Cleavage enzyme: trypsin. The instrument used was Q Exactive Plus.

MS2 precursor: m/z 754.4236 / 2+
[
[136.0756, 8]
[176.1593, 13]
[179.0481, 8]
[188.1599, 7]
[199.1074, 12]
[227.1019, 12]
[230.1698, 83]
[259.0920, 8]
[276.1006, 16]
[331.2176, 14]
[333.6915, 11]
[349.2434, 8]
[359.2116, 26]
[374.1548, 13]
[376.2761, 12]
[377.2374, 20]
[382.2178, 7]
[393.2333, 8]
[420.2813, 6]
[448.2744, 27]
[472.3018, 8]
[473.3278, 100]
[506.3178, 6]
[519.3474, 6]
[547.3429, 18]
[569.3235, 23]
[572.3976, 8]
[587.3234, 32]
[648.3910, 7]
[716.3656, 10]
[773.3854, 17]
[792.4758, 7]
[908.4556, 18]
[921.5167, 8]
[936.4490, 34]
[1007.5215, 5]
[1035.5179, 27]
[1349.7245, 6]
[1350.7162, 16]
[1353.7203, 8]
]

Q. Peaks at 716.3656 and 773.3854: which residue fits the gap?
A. The gap comes to 57.0198. The residue that fits is glycine (G), residue mass 57.0215.

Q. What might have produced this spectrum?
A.
1. (+229.16)-ELDEGYVPK(+229.16): confident, 99%

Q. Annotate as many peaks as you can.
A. 376.2761 [y1], 473.3278 [y2], 572.3976 [y3], 792.4758 [y5], 921.5167 [y6], 359.2116 [b1], 472.3018 [b2], 587.3234 [b3], 716.3656 [b4], 773.3854 [b5], 936.4490 [b6], 1035.5179 [b7], 331.2176 [a1], 908.4556 [a6], 1007.5215 [a7], 136.0756 [immonium Y], 230.1698 [tag ion]